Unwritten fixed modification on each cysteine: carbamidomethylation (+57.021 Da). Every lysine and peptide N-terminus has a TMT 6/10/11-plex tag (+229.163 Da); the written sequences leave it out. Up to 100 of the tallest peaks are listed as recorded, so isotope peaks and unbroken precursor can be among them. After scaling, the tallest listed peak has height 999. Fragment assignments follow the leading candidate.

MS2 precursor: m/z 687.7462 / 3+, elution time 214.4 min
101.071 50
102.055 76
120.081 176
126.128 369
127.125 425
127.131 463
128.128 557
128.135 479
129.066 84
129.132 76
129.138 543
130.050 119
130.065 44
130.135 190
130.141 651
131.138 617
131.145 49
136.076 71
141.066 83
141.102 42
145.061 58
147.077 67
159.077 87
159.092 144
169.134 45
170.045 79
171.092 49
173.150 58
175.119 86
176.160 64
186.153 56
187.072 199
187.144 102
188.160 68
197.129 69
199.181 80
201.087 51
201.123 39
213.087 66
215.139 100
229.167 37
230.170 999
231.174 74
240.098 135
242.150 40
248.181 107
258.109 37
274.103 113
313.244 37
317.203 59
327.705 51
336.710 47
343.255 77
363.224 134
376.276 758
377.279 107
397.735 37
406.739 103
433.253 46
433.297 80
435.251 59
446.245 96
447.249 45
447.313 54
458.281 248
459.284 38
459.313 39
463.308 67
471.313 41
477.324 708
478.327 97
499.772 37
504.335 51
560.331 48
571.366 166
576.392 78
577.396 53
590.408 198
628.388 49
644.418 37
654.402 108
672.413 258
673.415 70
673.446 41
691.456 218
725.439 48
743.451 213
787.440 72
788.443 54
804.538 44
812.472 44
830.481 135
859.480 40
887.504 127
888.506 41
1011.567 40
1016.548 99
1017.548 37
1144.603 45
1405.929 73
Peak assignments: 376.276 y1, 477.324 y2, 590.408 y3, 691.456 y4, 804.538 y5, 459.313 y6(2+), 343.255 b1, 458.281 b2, 571.366 b3, 672.413 b4, 743.451 b5, 830.481 b6, 887.504 b7, 1016.548 b8, 1144.603 b9, 673.446 y4-18, 654.402 b4-18, 725.439 b5-18, 812.472 b6-18, 644.418 a4, 274.103 SGE internal, 101.071 immonium Q, 102.055 immonium E, 230.170 cleaved tag, 126.128 reporter ion, 127.125 reporter ion, 127.131 reporter ion, 128.128 reporter ion, 128.135 reporter ion, 129.132 reporter ion, 129.138 reporter ion, 130.135 reporter ion, 130.141 reporter ion, 131.138 reporter ion, 131.145 reporter ion, 231.174 cleaved tag M+1, 377.279 y1 M+1, 459.284 b2 M+1, 478.327 y2 M+1, 673.415 b4 M+1, 888.506 b7 M+1, 1017.548 b8 M+1
Potential peptides:
#1 LDLTASGEQLITLTK 99%
Modified residues: only the fixed ones; Monoisotopic mass: 2060.2135 Da; Bonds covered: 14 of 14; Observed mass: 2060.217 Da

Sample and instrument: Sample source (organism): Emiliania huxleyi. The enzyme used for digestion was trypsin. Instrument used: Q Exactive HF. Fragmentation used: HCD.